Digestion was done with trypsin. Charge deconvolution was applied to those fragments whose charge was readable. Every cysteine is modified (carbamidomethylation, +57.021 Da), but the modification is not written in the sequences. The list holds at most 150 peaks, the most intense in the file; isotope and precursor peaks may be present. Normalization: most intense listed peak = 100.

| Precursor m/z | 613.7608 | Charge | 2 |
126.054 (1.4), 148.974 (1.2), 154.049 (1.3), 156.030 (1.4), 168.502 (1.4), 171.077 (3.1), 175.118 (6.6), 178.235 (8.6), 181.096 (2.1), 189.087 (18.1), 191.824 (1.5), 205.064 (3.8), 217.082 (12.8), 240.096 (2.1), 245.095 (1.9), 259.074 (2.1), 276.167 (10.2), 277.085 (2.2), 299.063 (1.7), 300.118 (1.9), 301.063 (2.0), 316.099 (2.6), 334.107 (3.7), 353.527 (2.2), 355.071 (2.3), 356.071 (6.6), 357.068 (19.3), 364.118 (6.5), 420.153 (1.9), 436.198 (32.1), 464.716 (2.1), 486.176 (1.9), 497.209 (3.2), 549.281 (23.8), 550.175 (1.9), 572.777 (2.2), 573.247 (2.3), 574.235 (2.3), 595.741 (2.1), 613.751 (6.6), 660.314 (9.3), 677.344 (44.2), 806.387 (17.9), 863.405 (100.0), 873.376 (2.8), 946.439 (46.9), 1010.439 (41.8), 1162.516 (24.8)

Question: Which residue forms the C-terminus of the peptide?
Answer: R (arginine).

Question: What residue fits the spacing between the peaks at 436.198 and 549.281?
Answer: A gap of 113.083 fits leucine or isoleucine (L/I), residue mass 113.084.

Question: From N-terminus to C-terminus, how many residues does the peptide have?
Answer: Peptide length = 10 residues.

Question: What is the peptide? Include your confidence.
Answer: SEM[Oxidation]GEQLCTR
Assignment confidence: secure, 99%
Alternatives: none close

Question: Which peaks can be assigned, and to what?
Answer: y(1) at 175.118, y(2) at 276.167, y(3) at 436.198, y(4) at 549.281, y(5) at 677.344, y(6) at 806.387, y(7) at 863.405, y(8) at 1010.439, b(2) at 217.082, b(3) at 364.118, b(5) at 550.175, y(5)-NH3 at 660.314, y(8)-CH4SO at 946.439, y(8)-NH3 2+ at 497.209, b(3)-CH4SO at 300.118, a(2) at 189.087, internal M[Oxidation]G at 205.064, internal EM[Oxidation]-H2O at 259.074, internal EM[Oxidation] at 277.085, internal EM[Oxidation]G-H2O at 316.099, internal EM[Oxidation]G at 334.107

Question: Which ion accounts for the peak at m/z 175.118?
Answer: It is y(1) at m/z 175.118: the last residue (R), charge 1+.

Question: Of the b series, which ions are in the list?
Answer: b2, b3 and b5.

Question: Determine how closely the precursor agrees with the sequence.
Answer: We calculate m/z 613.7606, so the error is +0.3 ppm.